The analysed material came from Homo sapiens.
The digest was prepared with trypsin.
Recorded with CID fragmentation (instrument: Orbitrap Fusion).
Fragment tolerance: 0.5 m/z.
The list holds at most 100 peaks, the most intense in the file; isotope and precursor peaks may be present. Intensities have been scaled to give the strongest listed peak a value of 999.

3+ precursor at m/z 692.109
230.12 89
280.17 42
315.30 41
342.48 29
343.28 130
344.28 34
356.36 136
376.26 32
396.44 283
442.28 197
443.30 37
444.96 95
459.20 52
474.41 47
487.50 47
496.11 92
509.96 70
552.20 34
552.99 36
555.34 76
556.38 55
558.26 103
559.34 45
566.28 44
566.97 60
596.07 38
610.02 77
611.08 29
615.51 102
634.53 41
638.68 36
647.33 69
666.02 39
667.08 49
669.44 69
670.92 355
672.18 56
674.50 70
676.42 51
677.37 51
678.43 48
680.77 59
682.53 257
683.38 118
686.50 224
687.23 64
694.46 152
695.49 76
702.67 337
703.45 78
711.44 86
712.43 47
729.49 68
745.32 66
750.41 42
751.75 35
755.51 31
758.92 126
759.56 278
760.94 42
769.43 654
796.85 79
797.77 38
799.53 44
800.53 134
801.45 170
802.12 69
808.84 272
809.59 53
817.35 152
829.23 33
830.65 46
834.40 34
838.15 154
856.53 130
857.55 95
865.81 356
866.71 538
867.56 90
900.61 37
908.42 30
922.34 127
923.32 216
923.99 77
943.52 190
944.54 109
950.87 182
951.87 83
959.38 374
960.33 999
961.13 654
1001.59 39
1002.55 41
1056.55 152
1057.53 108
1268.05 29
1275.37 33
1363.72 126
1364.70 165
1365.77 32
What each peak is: 459.20 is y4, 230.12 is y4++, 558.26 is y5, 943.52 is y9, 1056.55 is y10, 1363.72 is y13, 682.53 is y13++, 817.35 is y15++, 866.71 is y16++, 343.28 is b1, 442.28 is b2, 555.34 is b3, 711.44 is b4, 356.36 is b4++, 610.02 is b9++, 702.67 is b11++, 758.92 is b12++, 865.81 is b14++, 922.34 is b15++, 950.87 is b16++, 694.46 is b4-NH3, 1001.59 is b7-NH3, 315.30 is a1, 856.53 is y8 or b14-H2O++, 443.30 is b2 isotope, 559.34 is y5 isotope, 695.49 is b4-NH3 isotope, 712.43 is b4 isotope, 944.54 is y9 isotope, 1057.53 is y10 isotope
Possible peptides: {"[TMT6plex]-LVIRPPIISGQIVNLGR": "99%"}
Calculated mass: 2073.2989 Da
Bonds covered: 13 of 16
Protein: Dedicator of cytokinesis protein 6 (DOCK6, Q96HP0)
Residues: 786-802
Protein's organism: Homo sapiens
Order not fixed by the main ion series: P5-I7, G10-Q11